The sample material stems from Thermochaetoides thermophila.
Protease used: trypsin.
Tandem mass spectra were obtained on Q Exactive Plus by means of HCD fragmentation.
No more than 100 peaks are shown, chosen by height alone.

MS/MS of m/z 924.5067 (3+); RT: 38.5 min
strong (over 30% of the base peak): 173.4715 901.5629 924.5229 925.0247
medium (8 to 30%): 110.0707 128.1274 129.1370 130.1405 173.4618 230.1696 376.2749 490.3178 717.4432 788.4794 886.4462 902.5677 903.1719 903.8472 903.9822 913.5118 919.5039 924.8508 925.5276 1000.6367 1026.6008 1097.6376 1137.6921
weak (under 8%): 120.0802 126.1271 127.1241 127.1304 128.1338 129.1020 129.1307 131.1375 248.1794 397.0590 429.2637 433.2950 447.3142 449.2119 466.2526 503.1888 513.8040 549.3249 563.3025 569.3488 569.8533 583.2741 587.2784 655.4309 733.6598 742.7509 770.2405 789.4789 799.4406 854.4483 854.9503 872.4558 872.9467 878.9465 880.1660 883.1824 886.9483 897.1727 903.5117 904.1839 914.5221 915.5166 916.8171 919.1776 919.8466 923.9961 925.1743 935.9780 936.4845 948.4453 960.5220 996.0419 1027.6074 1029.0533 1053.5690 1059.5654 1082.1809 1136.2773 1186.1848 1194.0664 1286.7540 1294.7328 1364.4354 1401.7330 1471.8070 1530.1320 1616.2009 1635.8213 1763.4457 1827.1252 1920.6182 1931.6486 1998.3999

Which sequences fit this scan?
(tmt)-QALIEEIAM(ox)NFEHVLANINK(tmt) (prob. 99%)

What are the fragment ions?
376.2749 y1+ | 490.3178 y2+ | 717.4432 y4+ | 788.4794 y5+ | 901.5629 y6+ | 1000.6367 y7+ | 1137.6921 y8+ | 569.3488 y8++ | 429.2637 b2+ | 655.4309 b4+ | 913.5118 b6+ | 1026.6008 b7+ | 1097.6376 b8+ | 886.4462 b13++ | 935.9780 b14++ | 903.1719 p-CH4SO+++ | 110.0707 H immonium | 120.0802 F immonium | 230.1696 whole tag | 126.1271 tag reporter | 127.1241 tag reporter | 127.1304 tag reporter | 128.1274 tag reporter | 128.1338 tag reporter | 129.1307 tag reporter | 129.1370 tag reporter | 130.1405 tag reporter | 131.1375 tag reporter | 569.8533 y8++ iso1 | 789.4789 y5+ iso1 | 886.9483 b13++ iso1 | 902.5677 y6+ iso1 | 903.5117 p-CH4SO+++ iso1 | 903.8472 p-CH4SO+++ iso2 | 904.1839 p-CH4SO+++ iso3 | 914.5221 b6+ iso1 | 936.4845 b14++ iso1 | 1027.6074 b7+ iso1

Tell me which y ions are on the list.
y1, y2, y4, y5, y6, y7 and y8.

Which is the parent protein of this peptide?
DASH complex subunit DAD1 (DAD1, G0RYE9, Chaetomium thermophilum), residues 25 to 44.